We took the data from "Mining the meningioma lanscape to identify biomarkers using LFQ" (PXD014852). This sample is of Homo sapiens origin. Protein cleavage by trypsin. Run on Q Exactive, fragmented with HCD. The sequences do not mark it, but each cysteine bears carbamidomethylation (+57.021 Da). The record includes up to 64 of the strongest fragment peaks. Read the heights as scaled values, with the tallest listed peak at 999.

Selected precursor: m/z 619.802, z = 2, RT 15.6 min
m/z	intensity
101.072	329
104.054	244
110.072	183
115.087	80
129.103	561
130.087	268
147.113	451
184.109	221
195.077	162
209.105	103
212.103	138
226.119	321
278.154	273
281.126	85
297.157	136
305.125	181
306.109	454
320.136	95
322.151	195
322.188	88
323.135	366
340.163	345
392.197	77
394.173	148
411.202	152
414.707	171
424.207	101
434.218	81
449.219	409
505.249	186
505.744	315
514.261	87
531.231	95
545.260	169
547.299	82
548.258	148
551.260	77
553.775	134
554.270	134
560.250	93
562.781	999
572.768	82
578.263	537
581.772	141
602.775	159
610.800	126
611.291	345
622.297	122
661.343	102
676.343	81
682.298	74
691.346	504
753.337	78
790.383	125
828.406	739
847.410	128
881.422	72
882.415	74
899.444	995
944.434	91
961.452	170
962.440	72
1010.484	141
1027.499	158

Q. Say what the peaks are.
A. 147.113: y1; 278.154: y2; 392.197: y3; 449.219: y4; 578.263: y5; 691.346: y6; 828.406: y7; 414.707: y7++; 899.444: y8; 1027.499: y9; 562.781: y10++; 212.103: b2; 340.163: b3; 411.202: b4; 548.258: b5; 661.343: b6; 790.383: b7; 847.410: b8; 424.207: b8++; 961.452: b9; 129.103: y1-H2O; 130.087: y1-NH3; 560.250: y5-H2O; 882.415: y8-NH3; 1010.484: y9-NH3; 505.249: y9-H2O++; 505.744: y9-NH3++; 553.775: y10-H2O++; 554.270: y10-NH3++; 195.077: b2-NH3; 322.151: b3-H2O; 323.135: b3-NH3; 394.173: b4-NH3; 531.231: b5-NH3; 944.434: b9-NH3; 184.109: a2; 610.800: precursor-H2O++; 611.291: precursor-NH3++; 209.105: int AH; 226.119: int PQ; 297.157: int PQA; 322.188: int AHI; 434.218: int PQAH; 547.299: int PQAHI; 676.343: int PQAHIE; 101.072: imm(Q); 104.054: imm(M); 110.072: imm(H)

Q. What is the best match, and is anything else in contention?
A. NPQAHIEGNMK
How sure: 99%

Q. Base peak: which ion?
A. m/z 562.781 is assigned as y10++, that is, the last 10 residues (PQAHIEGNMK), charge 2+.

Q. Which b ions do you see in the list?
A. b2, b3, b4, b5, b6, b7, b8 and b9.